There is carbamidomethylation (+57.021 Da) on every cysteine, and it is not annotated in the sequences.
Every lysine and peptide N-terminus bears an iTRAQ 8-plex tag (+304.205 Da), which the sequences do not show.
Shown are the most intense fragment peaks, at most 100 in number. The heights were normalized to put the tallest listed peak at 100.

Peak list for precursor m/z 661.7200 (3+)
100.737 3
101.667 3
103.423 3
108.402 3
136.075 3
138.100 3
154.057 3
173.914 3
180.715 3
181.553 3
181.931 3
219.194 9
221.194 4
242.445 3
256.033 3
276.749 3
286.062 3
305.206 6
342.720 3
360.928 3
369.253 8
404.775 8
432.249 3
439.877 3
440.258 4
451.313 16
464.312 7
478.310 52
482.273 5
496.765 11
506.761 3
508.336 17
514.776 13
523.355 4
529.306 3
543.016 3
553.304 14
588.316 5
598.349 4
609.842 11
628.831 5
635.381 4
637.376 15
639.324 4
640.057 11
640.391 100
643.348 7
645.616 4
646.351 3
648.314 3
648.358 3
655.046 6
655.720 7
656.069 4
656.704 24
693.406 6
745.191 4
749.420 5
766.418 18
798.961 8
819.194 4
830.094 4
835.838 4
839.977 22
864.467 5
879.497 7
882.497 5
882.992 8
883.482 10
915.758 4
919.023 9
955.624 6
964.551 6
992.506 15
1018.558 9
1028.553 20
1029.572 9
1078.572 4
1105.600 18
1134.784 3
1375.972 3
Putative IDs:
#1 KAFPWFM(ox)K (prob. 80%)
#2 another sequence or form (prob. 20%)
Measured neutral mass: 1982.138 Da
Peak annotations:
m/z 640.391: precursor-CH4SO^3
m/z 478.310: b3^2
m/z 1028.553: y5
m/z 451.313: y1
m/z 514.776: y5^2
m/z 369.253: b1^2
m/z 404.775: b2^2
m/z 655.720: precursor-H2O^3
m/z 693.406: b6^2
m/z 964.551: y5-CH4SO
m/z 955.624: b3
m/z 588.316: y6^2
m/z 598.349: y2

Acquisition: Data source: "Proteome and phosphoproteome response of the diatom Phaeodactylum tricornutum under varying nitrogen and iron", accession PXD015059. Organism of origin: Phaeodactylum tricornutum. Sample conditions: material: cells. Digestion enzyme: trypsin. Instrument: LTQ Orbitrap Velos.